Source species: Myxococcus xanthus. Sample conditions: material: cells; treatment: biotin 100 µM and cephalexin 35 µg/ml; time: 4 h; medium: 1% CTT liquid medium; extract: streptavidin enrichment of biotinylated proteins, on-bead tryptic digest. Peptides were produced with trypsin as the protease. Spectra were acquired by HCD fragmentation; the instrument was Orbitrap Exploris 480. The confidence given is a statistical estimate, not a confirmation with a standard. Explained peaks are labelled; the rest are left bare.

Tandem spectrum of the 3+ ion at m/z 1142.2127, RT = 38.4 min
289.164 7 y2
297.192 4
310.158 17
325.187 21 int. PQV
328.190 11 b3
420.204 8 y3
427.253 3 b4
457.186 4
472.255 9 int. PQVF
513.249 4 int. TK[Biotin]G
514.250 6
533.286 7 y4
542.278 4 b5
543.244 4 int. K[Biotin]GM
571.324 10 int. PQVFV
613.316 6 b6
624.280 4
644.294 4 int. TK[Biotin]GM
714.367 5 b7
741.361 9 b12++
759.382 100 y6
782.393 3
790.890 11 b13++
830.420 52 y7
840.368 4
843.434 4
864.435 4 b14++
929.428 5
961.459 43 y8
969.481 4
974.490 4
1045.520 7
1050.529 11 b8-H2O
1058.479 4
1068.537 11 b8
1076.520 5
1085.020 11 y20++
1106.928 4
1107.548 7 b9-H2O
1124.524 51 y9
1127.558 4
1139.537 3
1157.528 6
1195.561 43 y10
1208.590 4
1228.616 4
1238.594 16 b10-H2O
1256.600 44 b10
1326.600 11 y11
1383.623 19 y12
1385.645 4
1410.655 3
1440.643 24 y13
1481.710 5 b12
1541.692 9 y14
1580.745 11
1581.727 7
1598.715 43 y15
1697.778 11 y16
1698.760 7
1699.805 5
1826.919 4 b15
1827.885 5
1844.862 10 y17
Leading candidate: VVEVDATK[Biotin]GMPQVFVGTGGMAYMAPELMNR
Match probability: 90%
Modifications: biotinylation on K8 | Mass error: +0.1 ppm | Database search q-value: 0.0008 | Residues whose order the peaks leave open: V1-E3, G9-M10, P11-Q12, P25-E26, N29-R30